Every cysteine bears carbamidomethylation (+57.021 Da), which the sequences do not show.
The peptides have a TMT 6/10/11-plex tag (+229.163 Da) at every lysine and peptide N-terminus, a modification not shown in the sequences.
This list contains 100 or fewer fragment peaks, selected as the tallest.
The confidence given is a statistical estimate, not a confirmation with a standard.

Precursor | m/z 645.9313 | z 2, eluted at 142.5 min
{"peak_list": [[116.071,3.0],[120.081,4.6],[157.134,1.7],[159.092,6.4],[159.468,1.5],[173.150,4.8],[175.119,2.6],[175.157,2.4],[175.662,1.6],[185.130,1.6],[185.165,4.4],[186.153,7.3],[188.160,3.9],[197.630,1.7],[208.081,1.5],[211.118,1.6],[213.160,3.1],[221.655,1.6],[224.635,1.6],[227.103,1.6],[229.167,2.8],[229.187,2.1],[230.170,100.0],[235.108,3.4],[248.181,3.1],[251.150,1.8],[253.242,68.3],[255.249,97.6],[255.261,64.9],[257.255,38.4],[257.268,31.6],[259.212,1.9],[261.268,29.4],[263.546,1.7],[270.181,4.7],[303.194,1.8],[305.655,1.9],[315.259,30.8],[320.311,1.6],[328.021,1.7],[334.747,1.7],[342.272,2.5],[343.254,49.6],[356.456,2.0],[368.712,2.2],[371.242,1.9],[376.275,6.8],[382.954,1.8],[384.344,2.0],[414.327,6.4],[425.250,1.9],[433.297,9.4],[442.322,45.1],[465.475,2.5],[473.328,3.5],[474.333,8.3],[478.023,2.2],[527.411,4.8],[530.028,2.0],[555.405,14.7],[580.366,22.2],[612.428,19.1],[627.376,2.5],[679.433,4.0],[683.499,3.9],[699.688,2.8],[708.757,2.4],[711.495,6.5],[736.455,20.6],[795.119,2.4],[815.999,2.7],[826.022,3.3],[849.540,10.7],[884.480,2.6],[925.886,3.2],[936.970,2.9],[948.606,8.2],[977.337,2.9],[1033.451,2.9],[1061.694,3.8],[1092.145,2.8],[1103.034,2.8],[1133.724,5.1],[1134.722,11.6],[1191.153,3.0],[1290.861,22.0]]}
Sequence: IVIGVFGK (99%)
Mass error: +0.3 ppm; Intensity explained: 44%; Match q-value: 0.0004; From protein: Peptidyl-prolyl cis-trans isomerase (A0A3Q2C785); Position in protein: 60-67; Observed mass: 1289.848 Da; Order not shown by the fragments: none
Fragment assignments: {"intact tag": 230.170, "b1": 343.254, "b2": 442.322, "a1": 315.259, "y3": 580.366, "parent": 1290.861, "y5": 736.455, "b4": 612.428, "b3": 555.405, "y6": 849.540, "y2": 433.297, "y7": 948.606, "y1": 376.275, "b5": 711.495, "a2": 414.327, "a3": 527.411, "int VIG": 270.181, "Imm-F": 120.081, "y4": 679.433, "a5": 683.499}

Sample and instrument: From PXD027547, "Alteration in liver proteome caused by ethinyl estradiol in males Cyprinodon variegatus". Species sampled: Cyprinodon variegatus. Sample details: run type: fraction series; material: liver; sex: male; TMT mix: 5 ethinyl estradiol 100 ng/L pools and 5 solvent control (DMSO) pools; time: 7 days exposure. Proteins were subjected to digestion with trypsin. For these measurements the instrument was LTQ Orbitrap Elite.